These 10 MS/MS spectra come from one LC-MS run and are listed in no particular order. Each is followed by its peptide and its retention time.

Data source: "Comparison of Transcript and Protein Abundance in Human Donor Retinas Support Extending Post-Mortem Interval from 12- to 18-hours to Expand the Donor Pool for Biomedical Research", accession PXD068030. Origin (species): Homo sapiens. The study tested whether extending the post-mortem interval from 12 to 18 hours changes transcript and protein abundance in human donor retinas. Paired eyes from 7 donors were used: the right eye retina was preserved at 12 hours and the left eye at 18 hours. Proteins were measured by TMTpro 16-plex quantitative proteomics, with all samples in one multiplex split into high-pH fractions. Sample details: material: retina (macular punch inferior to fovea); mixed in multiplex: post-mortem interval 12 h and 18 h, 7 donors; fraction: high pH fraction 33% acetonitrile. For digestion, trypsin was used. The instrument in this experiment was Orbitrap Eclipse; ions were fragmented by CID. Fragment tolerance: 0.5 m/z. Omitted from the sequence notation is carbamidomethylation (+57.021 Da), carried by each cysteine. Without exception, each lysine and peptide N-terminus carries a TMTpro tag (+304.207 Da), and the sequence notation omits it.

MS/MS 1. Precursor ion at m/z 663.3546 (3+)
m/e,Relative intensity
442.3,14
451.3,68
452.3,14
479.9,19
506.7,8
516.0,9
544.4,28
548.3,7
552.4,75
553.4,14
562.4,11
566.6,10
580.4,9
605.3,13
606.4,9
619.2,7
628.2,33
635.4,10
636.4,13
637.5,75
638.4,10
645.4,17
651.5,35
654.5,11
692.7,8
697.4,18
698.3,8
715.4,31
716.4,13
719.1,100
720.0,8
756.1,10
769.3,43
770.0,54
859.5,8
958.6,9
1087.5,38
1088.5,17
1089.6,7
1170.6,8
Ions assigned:
451.3	y(1)
552.4	y(2)
715.4	y(3)
516.0	y(5)(2+)
859.5	b(4)
958.6	b(5)
479.9	b(5)(2+)
1087.5	b(6)
544.4	b(6)(2+)
637.5	b(7)(2+)
719.1	b(8)(2+)
769.3	b(9)(2+)
697.4	y(3)-H2O
506.7	y(5)-H2O(2+)
548.3	b(2)-NH3
628.2	b(7)-H2O(2+)
452.3	y(1) M+1
553.4	y(2) M+1
716.4	y(3) M+1
1088.5	b(6) M+1
Candidates, best first:
1. YPYMVEWYTK [very strong, 99%]
RT (min): 81.6

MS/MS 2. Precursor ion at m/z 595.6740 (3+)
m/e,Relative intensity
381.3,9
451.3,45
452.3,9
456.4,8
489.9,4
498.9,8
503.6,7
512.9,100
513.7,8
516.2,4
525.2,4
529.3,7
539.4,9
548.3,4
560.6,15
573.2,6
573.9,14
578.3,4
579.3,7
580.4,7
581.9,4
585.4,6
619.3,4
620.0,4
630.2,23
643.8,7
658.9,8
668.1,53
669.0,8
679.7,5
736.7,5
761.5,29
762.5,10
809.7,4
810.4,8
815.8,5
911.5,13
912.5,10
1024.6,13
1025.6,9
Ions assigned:
451.3	y(1)
761.5	y(3)
381.3	y(3)(2+)
539.4	b(2)
911.5	b(6)
456.4	b(6)(2+)
1024.6	b(7)
512.9	b(7)(2+)
668.1	b(9)(2+)
585.4	b(8)-H2O(2+)
658.9	b(9)-H2O(2+)
452.3	y(1) M+1
762.5	y(3) M+1
912.5	b(6) M+1
1025.6	b(7) M+1
Candidates, best first:
1. SFSLGDIYFK [very strong, 99%]
RT (min): 84.3

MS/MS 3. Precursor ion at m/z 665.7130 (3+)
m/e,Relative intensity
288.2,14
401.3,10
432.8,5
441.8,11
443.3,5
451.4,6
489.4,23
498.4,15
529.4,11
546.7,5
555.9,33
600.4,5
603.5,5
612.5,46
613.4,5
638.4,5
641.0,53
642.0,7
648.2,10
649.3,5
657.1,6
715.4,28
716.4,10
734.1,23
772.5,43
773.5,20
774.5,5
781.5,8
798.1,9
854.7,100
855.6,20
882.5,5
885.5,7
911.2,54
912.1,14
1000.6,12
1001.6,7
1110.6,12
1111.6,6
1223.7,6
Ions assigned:
288.2	y(2)
401.3	y(3)
529.4	y(4)
715.4	y(5)
772.5	y(6)
885.5	y(7)
443.3	y(7)(2+)
1000.6	y(8)
781.5	b(4)
882.5	b(5)
441.8	b(5)(2+)
498.4	b(6)(2+)
1110.6	b(7)
555.9	b(7)(2+)
1223.7	b(8)
612.5	b(8)(2+)
641.0	b(9)(2+)
734.1	b(10)(2+)
798.1	b(11)(2+)
854.7	b(12)(2+)
911.2	b(13)(2+)
603.5	b(8)-H2O(2+)
716.4	y(5) M+1
773.5	y(6) M+1
1001.6	y(8) M+1
1111.6	b(7) M+1
Candidates, best first:
1. TVFETLDIGWQLLR [very strong, 99%]
RT (min): 112.4

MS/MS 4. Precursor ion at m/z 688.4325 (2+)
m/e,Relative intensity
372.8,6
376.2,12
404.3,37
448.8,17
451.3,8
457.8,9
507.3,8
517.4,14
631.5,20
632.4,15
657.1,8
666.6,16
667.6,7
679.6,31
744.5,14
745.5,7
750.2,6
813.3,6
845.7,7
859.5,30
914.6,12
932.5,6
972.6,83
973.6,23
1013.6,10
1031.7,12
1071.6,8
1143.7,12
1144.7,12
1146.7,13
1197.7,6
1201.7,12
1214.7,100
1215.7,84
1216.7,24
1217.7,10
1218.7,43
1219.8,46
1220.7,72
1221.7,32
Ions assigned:
632.4	y(6)
859.5	y(8)
972.6	y(9)
404.3	b(1)
517.4	b(2)
631.5	b(3)
744.5	b(4)
845.7	b(5)
932.5	b(6)
1031.7	b(7)
1201.7	b(9)
914.6	b(6)-H2O
1013.6	b(7)-H2O
376.2	a(1)
679.6	prec-H2O(2+)
973.6	y(9) M+1
Candidates, best first:
1. VINITSVLGR [very strong, 99%]
RT (min): 74.2

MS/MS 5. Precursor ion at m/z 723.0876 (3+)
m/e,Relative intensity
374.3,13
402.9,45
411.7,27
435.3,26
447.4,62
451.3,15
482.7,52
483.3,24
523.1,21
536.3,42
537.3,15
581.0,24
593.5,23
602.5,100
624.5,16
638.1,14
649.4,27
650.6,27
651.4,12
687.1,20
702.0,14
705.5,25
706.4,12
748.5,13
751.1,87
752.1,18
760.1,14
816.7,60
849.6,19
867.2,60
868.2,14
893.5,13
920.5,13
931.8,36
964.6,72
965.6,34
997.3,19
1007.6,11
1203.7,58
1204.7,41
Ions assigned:
435.3	y(3)
536.3	y(4)
649.4	y(5)
748.5	y(6)
849.6	y(7)
920.5	y(8)
1007.6	y(9)
1203.7	y(11)
602.5	y(11)(2+)
638.1	y(12)(2+)
702.0	y(14)(2+)
411.7	b(5)(2+)
893.5	b(6)
447.4	b(6)(2+)
964.6	b(7)
482.7	b(7)(2+)
581.0	b(9)(2+)
624.5	b(10)(2+)
760.1	b(13)(2+)
816.7	b(14)(2+)
867.2	b(15)(2+)
997.3	b(17)(2+)
593.5	y(11)-H2O(2+)
751.1	b(13)-H2O(2+)
931.8	b(16)-H2O(2+)
537.3	y(4) M+1
965.6	b(7) M+1
1204.7	y(11) M+1
Candidates, best first:
1. LM[+15.9949]VTGAAPVSATVLTFLR [very strong, 99%]
RT (min): 95.7

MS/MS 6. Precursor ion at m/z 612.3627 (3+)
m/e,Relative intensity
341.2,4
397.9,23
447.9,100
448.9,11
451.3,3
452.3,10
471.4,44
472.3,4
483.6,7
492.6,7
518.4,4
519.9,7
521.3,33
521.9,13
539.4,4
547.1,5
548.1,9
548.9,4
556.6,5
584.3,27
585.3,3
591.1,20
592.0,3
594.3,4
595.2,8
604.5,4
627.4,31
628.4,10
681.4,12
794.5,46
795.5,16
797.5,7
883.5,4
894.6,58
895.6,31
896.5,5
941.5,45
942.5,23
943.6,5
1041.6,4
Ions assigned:
627.4	y(5)
797.5	y(7)
894.6	y(8)
447.9	y(8)(2+)
1041.6	y(9)
521.3	y(9)(2+)
518.4	b(2)
681.4	b(3)
794.5	b(4)
397.9	b(4)(2+)
941.5	b(5)
471.4	b(5)(2+)
519.9	b(6)(2+)
548.1	b(7)(2+)
539.4	b(7)-H2O(2+)
628.4	y(5) M+1
795.5	b(4) M+1
895.6	y(8) M+1
942.5	b(5) M+1
Candidates, best first:
1. NVYLFPGIPELLR [very strong, 99%]
RT (min): 99.6

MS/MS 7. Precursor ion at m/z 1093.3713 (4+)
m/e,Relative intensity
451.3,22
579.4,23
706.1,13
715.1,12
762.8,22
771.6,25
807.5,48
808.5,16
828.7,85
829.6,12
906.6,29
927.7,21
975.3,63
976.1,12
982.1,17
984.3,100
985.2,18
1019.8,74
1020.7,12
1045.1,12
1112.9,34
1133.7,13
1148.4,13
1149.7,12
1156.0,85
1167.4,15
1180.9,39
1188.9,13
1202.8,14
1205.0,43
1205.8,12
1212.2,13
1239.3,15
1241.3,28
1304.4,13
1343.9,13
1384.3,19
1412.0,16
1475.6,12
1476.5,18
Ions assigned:
451.3	y(1)
579.4	y(2)
807.5	y(4)
906.6	y(5)
1133.7	y(7)
982.1	y(16)(2+)
1167.4	y(20)(2+)
1202.8	y(21)(2+)
715.1	b(8)(2+)
771.6	b(9)(2+)
828.7	b(10)(2+)
927.7	b(12)(2+)
984.3	b(13)(2+)
1112.9	b(16)(2+)
1205.0	b(18)(2+)
1412.0	b(22)(2+)
1019.8	y(6) or b(14)(2+)
808.5	y(4) M+1
Candidates, best first:
1. KPVLPALTINPTIAEGPSPTSEGASEANLVDLQK [very strong, 99%]
RT (min): 86.5

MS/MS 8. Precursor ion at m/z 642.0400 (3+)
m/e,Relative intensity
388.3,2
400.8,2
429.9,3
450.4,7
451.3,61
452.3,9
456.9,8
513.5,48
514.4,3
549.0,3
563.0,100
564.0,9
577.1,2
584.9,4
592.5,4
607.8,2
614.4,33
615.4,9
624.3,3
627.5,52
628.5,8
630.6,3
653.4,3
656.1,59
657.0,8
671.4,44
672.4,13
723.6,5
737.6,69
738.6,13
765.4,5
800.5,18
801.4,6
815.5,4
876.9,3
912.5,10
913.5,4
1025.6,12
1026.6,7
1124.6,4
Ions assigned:
451.3	y(1)
614.4	y(2)
671.4	y(3)
800.5	y(4)
400.8	y(4)(2+)
450.4	y(5)(2+)
765.4	b(4)
912.5	b(5)
456.9	b(5)(2+)
1025.6	b(6)
513.5	b(6)(2+)
1124.6	b(7)
563.0	b(7)(2+)
627.5	b(8)(2+)
656.1	b(9)(2+)
737.6	b(10)(2+)
653.4	y(3)-H2O
452.3	y(1) M+1
615.4	y(2) M+1
672.4	y(3) M+1
801.4	y(4) M+1
913.5	b(5) M+1
1026.6	b(6) M+1
Candidates, best first:
1. VFDVFLVEGYK [very strong, 99%]
RT (min): 96.6

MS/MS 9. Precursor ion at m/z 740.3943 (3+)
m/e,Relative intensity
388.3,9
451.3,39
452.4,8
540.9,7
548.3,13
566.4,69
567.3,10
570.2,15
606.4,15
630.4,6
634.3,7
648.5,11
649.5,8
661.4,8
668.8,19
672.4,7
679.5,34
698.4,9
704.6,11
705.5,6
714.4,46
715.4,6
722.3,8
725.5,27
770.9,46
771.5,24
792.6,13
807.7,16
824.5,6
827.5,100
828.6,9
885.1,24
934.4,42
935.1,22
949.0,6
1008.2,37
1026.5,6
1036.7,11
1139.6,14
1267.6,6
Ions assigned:
451.3	y(1)
566.4	y(2)
679.5	y(3)
792.6	y(4)
540.9	y(6)(2+)
698.4	y(9)(2+)
807.7	y(11)(2+)
606.4	b(3)
824.5	b(5)
1026.5	b(7)
1139.6	b(8)
570.2	b(8)(2+)
1267.6	b(9)
634.3	b(9)(2+)
714.4	b(10)(2+)
770.9	b(11)(2+)
827.5	b(12)(2+)
885.1	b(13)(2+)
548.3	y(2)-H2O
661.4	y(3)-H2O
452.4	y(1) M+1
567.3	y(2) M+1
Candidates, best first:
1. MGISMSDIQCLLDK [very strong, 99%]
RT (min): 96.7

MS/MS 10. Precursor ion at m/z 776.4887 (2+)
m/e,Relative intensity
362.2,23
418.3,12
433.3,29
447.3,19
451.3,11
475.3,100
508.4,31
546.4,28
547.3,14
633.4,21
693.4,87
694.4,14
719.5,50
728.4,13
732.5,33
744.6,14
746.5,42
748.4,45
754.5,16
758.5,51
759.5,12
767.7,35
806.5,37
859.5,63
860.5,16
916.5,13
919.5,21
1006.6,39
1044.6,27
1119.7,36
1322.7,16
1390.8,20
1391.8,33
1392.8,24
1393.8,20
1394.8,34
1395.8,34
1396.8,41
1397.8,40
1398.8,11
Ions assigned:
451.3	y(1)
508.4	y(2)
693.4	y(4)
806.5	y(5)
919.5	y(6)
1006.6	y(7)
1119.7	y(8)
433.3	b(1)
546.4	b(2)
633.4	b(3)
746.5	b(4)
859.5	b(5)
916.5	b(6)
1044.6	b(7)
728.4	b(4)-H2O
767.7	prec-H2O(2+)
694.4	y(4) M+1
860.5	b(5) M+1
Candidates, best first:
1. QISLIGQGK [very strong, 99%]
RT (min): 55.7